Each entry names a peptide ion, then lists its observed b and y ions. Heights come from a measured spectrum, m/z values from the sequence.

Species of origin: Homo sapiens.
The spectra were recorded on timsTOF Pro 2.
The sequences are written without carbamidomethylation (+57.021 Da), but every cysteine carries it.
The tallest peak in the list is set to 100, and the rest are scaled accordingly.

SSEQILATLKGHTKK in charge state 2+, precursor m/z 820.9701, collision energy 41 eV
275.208	100	y2
432.173	93	b4
545.257	48	b5
570.336	86	y5
658.341	7	b6
698.431	60	y6
729.378	24	b7
811.515	7	y7
830.425	32	b8
912.562	14	y8
983.600	62	y9
1096.684	67	y10

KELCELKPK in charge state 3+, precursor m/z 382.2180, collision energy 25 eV
244.166	60	y2
371.229	46	b3
372.261	4	y3
387.713	50	y6^2+
444.255	44	y7^2+
485.345	64	y4
499.771	100	b8^2+
508.776	94	y8^2+
531.260	65	b4
614.387	56	y5
660.302	69	b5
773.386	27	b6
774.418	72	y6
887.502	35	y7
901.481	34	b7

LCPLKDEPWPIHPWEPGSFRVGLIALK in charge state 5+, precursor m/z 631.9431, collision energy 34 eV
274.122	33	b2
629.388	100	y12^2+
693.909	75	y13^2+
713.492	67	y7
835.475	97	y15^2+
904.004	82	y16^2+
953.476	8	b8
1009.073	69	y18^2+
1215.160	87	y21^2+
1257.768	56	y12

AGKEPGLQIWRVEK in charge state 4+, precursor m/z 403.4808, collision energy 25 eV
257.161	56	b3
276.155	65	y2
359.206	49	y5^2+
386.203	39	b4
415.748	100	y6^2+
531.325	44	y4
540.278	33	b6
564.830	47	y9^2+
613.356	34	y10^2+
677.878	15	y11^2+
717.404	49	y5
830.488	43	y6
1128.652	15	y9

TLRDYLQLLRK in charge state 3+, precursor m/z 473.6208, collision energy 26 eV
371.240	19	b3
385.766	40	y6^2+
416.298	49	y3
445.740	42	b7^2+
486.267	28	b4
529.382	21	y4
636.875	44	b10^2+
649.330	100	b5
657.441	66	y5
659.404	43	y10^2+
762.414	29	b6
890.473	18	b7
1003.557	36	b8

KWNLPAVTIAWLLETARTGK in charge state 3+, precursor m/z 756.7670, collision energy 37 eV
305.182	27	y3
438.251	61	y8^2+
455.761	30	b8^2+
461.283	29	y4
494.793	25	y9^2+
512.303	52	b9^2+
532.320	65	y5
542.309	36	b4
547.821	48	b10^2+
623.351	33	y11^2+
633.368	25	y6
640.861	43	b11^2+
679.893	40	y12^2+
697.403	49	b12^2+
710.398	22	b6
730.417	19	y13^2+
762.410	100	y7
809.467	36	b7
815.470	26	y15^2+
863.996	72	y16^2+
875.495	49	y8
910.515	15	b8
920.538	36	y17^2+
977.560	38	y18^2+
982.559	19	b17^2+
988.579	29	y9
1023.599	17	b9
1070.599	21	y19^2+
1094.636	35	b10
1174.658	29	y10
1245.695	21	y11
1280.715	23	b11
1358.779	11	y12
1393.799	27	b12

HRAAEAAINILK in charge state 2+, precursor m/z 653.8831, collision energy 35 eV
260.197	60	y2
294.167	100	b2
373.281	75	y3
436.242	35	b4
487.324	67	y4
565.284	74	b5
636.321	35	b6
707.358	60	b7
742.482	69	y7
820.442	54	b8
871.525	92	y8
934.485	48	b9
942.562	36	y9
1013.599	62	y10
1047.569	40	b10
1160.653	41	b11

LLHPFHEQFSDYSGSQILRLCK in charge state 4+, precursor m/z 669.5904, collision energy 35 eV
307.143	57	y2
364.234	44	b3
401.752	48	y6^2+
420.228	34	y3
501.761	64	b8^2+
537.808	75	y9^2+
576.329	23	y4
581.324	59	y10^2+
608.355	40	b5
662.856	73	y11^2+
676.325	45	b11^2+
689.413	59	y5
720.369	100	y12^2+
745.414	40	b6
763.885	71	y13^2+
802.497	35	y6
837.419	59	y14^2+
873.400	41	b15^2+
874.457	38	b7
930.555	43	y7
965.970	32	y16^2+
1002.516	25	b8
1034.500	57	y17^2+
1074.609	14	y9
1108.034	28	y18^2+
1149.584	30	b9
1156.560	58	y19^2+
1161.641	18	y10
1439.731	25	y12